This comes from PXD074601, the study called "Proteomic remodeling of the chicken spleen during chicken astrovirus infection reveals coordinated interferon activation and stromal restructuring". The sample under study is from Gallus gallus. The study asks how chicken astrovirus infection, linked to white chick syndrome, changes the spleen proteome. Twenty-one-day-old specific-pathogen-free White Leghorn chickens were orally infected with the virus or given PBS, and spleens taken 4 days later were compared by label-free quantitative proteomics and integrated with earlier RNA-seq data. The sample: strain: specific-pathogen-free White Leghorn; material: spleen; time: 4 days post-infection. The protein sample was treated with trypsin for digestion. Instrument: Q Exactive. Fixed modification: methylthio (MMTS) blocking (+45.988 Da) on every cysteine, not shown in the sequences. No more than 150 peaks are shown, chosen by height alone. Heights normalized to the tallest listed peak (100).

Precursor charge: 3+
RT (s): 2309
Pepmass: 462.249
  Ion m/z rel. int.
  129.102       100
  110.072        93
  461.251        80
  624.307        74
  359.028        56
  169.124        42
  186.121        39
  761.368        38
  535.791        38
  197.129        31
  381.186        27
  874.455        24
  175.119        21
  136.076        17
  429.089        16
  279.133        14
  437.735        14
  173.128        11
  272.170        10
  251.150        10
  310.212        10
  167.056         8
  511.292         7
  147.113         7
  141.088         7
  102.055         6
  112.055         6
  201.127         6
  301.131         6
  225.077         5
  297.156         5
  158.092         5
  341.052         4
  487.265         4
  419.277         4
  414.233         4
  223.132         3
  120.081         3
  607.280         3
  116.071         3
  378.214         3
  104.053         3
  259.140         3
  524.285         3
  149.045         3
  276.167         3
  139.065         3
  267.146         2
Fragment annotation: 175.119 y1 | 276.167 y2 | 624.307 y5 | 761.368 y6 | 381.186 y6(2+) | 874.455 y7 | 437.735 y7(2+) | 487.265 y8(2+) | 535.791 y9(2+) | 511.292 b5 | 158.092 y1-NH3 | 259.140 y2-NH3 | 607.280 y5-NH3 | 297.156 b3-H2O | 102.055 a1 | 197.129 internal PV | 251.150 internal LH | 301.131 internal HY | 310.212 internal PVL | 110.072 immonium H | 136.076 immonium Y
Proposed peptides:
1. (ac)-SGKPVLHYANTR: good
Molecular formula: C61H97N19O18; Theoretical neutral mass: 1383.7259 Da; Precursor neutral mass: 1383.725 Da; Residues whose order the peaks leave open: S1-K3, Y8-N10